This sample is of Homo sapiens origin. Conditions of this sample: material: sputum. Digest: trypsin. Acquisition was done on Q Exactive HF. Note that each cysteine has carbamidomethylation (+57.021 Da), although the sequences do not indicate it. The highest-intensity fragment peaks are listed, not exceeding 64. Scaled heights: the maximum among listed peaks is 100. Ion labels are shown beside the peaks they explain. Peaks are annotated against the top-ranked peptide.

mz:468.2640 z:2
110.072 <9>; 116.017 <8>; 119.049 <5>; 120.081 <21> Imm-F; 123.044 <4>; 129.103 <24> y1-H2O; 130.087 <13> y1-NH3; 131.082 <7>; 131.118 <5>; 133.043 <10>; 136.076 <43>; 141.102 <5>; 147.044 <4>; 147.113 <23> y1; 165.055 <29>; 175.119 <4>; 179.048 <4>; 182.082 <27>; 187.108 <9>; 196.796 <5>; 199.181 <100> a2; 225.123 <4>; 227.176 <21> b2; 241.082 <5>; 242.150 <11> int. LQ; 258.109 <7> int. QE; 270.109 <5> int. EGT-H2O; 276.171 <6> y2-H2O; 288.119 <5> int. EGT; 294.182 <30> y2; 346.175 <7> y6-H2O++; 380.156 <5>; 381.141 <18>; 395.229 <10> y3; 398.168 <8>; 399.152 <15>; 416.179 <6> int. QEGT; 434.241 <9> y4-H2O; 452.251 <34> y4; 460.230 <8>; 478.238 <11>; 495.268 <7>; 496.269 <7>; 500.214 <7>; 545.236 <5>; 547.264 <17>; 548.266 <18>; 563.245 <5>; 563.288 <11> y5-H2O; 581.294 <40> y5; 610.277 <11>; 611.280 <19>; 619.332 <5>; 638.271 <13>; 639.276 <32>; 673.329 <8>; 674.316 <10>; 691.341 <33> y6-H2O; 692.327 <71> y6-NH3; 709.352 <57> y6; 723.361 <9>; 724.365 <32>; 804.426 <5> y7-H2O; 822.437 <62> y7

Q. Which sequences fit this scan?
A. ILQEGTFK
Confidence: near certain, 99%
Could also be: none in contention